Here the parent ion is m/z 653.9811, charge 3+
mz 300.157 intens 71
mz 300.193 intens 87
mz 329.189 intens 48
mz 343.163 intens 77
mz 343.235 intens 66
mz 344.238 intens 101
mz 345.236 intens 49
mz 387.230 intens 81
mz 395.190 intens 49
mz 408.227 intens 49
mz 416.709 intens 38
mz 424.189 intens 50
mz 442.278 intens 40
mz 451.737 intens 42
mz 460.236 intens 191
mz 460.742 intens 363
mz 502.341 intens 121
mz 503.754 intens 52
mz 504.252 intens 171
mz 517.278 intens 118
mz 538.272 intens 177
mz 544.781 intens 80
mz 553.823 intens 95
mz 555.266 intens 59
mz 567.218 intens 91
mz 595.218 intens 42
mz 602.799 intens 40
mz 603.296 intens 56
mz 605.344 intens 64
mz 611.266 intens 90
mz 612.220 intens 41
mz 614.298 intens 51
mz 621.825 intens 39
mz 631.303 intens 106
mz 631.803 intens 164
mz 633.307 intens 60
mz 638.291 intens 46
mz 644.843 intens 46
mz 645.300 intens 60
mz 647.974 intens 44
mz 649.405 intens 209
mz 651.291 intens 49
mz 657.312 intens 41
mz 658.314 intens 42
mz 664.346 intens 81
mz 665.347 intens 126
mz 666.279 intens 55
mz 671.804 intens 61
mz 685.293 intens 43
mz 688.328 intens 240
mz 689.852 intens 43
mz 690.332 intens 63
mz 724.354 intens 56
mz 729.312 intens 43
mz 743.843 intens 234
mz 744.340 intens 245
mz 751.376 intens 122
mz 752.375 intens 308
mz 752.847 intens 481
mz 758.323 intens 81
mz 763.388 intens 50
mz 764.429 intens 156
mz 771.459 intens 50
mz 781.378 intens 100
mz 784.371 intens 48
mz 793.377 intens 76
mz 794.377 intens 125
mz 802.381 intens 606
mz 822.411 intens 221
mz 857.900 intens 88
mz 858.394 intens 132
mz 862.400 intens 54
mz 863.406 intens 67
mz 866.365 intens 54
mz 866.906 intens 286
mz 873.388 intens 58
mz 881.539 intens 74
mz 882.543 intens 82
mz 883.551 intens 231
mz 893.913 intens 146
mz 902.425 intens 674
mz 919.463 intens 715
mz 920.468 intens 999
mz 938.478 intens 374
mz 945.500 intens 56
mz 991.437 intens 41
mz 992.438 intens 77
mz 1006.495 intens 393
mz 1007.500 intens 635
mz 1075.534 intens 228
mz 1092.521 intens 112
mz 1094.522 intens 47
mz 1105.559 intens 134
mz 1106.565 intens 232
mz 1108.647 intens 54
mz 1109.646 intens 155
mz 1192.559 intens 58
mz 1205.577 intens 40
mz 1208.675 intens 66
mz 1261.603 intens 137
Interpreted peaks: y4 502.341, y5 649.405, y6 764.429, y7 938.478, y8 1075.534, y8²⁺ 538.272, y9²⁺ 602.799, y10 1261.603, y10²⁺ 631.303, y11²⁺ 688.328, y12²⁺ 752.847, y13²⁺ 802.381, y14²⁺ 866.906, y15²⁺ 902.425, y7-H2O 920.468, y7-H2O²⁺ 460.742, y12-H2O²⁺ 743.843, y12-NH3²⁺ 744.340, y13-H2O²⁺ 793.377, y14-H2O²⁺ 857.900, y14-NH3²⁺ 858.394, y15-NH3²⁺ 893.913, precursor-H2O³⁺ 647.974, internal VAE 300.157, internal VEN 343.163, y9²⁺ iso1 603.296, y10²⁺ iso1 631.803
Proposed peptides:
- GVAEVENGEHC[+71.0371]DFTILR 0.99
Molecular formula: C83H130N24O29S
Calculated mass: 1958.9156 Da
Precursor mass error: +3.0 ppm
Bond coverage: 12 of 16
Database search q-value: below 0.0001
Protein match: Septin-7 (SEPTIN7, Q16181)
Organism: Homo sapiens
Peptide ends: one end was not made by the enzyme

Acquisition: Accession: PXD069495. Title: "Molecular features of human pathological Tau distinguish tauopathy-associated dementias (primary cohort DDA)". Sample from Homo sapiens. Experimental condition: material: cerebral cortex; clinical group: chronic traumatic encephalopathy; extract: sarkosyl-insoluble fraction. Protease used: trypsin. These spectra were measured on timsTOF Pro.